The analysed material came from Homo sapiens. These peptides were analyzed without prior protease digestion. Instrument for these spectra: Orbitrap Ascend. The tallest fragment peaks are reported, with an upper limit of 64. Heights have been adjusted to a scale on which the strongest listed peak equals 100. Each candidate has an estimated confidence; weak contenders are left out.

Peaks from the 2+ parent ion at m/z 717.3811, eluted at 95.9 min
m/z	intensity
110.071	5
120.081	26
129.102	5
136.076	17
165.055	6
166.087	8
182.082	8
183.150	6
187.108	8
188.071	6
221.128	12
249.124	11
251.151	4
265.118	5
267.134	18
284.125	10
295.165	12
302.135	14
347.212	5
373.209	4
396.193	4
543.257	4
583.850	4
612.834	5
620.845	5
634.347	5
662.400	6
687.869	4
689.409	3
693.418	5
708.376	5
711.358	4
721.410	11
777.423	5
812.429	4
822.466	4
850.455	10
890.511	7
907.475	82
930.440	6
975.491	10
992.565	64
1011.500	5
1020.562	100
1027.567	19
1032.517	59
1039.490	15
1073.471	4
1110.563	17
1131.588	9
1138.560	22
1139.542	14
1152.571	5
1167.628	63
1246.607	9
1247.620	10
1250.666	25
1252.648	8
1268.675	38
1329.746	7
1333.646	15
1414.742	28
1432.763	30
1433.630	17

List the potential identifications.
ISRHNIEGIFTF
Confidence: confident
Other candidates: nothing close

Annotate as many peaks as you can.
imm. H 110.07 | imm. F 120.08 | y1 166.09 | y2-H2O 249.12 | y2 267.13 | y3-H2O 396.19 | a6 693.42 | prec-H2O^2 708.38 | b6 721.41 | b7 850.46 | b8 907.48 | a9 992.57 | b9 1020.56 | b10 1167.63 | b11-H2O 1250.67 | b11 1268.68
Probably mixed in: VSDVGYDRFVLY (2+), giving y1 182.08 | b2 187.11 | y2 295.17 | b3 302.14 | y6 812.43 | y7 975.49 | y8 1032.52 | b9 1039.49 | y9 1131.59 | b10 1138.56 | y10 1246.61 | y11 1333.65